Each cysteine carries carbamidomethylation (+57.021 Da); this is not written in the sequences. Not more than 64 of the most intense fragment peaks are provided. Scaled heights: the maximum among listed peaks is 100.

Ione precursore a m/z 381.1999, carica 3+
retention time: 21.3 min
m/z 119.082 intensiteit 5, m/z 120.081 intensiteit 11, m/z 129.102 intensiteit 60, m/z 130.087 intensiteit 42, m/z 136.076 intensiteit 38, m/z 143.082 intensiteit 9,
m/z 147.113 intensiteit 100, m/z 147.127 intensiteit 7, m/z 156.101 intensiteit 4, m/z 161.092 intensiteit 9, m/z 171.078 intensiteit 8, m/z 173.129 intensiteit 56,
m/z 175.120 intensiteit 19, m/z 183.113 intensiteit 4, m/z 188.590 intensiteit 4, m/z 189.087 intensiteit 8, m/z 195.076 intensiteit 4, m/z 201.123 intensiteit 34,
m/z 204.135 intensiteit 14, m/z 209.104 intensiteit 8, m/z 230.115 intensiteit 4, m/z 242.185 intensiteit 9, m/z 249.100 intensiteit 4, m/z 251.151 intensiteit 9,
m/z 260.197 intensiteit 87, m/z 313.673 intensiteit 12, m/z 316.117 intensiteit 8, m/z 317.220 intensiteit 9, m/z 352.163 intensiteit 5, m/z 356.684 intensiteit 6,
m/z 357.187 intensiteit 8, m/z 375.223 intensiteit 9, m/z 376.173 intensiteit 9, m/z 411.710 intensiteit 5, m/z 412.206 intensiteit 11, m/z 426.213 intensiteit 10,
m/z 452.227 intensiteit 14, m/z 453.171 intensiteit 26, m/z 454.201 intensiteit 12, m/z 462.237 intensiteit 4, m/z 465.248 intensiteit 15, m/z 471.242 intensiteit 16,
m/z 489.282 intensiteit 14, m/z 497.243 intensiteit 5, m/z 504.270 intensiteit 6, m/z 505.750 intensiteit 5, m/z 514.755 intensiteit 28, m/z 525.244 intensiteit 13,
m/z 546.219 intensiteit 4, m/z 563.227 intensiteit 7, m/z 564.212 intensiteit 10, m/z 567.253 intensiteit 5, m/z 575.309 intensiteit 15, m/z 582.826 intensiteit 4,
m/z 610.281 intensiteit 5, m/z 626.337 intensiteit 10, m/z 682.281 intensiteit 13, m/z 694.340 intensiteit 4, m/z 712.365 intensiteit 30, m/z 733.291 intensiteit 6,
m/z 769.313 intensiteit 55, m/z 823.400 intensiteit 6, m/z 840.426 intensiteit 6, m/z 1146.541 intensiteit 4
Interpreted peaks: y1-18 (129.102) | y1-17 (130.087) | y1 (147.113) | internal ST-28 (161.092) | internal ST-18 (171.078) | a2 (173.129) | b2-18 (183.113) | internal ST (189.087) | b2 (201.123) | internal HA (209.104) | internal TQ (230.115) | y2-18 (242.185) | y2 (260.197) | internal AED (316.117) | y6^2 (356.684) | y3 (375.223) | y7-18^2 (411.710) | y7-17^2 (412.206) | internal HAED (453.171) | y8-18^2 (462.237) | y8^2 (471.242) | y4 (504.270) | y9-18^2 (505.750) | y9^2 (514.755) | y5 (575.309) | y6-18 (694.340) | y6 (712.365) | y7-17 (823.400) | y7 (840.426)
Match: ISTQHAEDIK
Probability correct: 99%
Chemical formula: C48H80N14O18 | Calculated mass: 1140.5775 Da | Precursor mass error: +0.3 ppm | Matched intensity: 62% | Measured neutral mass: 1140.578 Da | Stretches of unproven order: none

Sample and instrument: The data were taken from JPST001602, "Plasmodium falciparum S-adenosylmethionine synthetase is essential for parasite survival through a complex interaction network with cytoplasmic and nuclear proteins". Recorded for this sample: organism: Plasmodium falciparum; strain: NF54; extract: streptavidin pull-down of biotinylated proteins; method: nanoLC-MS/MS Orbitrap Exploris 480 DDA positive mode. For digestion, trypsin was used. For these spectra the fragmentation method was HCD.